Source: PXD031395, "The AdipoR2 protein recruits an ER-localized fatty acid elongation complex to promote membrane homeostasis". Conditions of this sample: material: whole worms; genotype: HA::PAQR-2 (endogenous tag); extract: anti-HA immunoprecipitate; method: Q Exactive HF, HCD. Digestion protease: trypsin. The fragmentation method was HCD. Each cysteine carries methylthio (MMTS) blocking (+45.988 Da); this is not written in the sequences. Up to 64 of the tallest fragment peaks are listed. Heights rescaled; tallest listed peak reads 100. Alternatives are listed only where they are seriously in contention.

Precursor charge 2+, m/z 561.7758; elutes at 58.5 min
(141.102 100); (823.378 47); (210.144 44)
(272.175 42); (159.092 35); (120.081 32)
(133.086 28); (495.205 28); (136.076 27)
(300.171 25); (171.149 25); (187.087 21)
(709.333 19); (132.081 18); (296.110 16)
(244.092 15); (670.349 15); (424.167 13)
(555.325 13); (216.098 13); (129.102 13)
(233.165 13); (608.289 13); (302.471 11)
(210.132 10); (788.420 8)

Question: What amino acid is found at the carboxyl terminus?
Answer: K = lysine.

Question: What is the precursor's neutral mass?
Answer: Multiplying (m/z − 1.00728) by 2 gives a neutral mass of 1121.537 Da.

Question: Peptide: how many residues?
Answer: The peptide has 9 residues.

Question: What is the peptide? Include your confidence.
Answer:
1. LWNTLAQCK: 0.99

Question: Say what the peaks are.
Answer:
129.102 y1-H2O
159.092 immonium W
272.175 a2
296.110 y2
300.171 b2
424.167 y3
495.205 y4
608.289 y5
709.333 y6
823.378 y7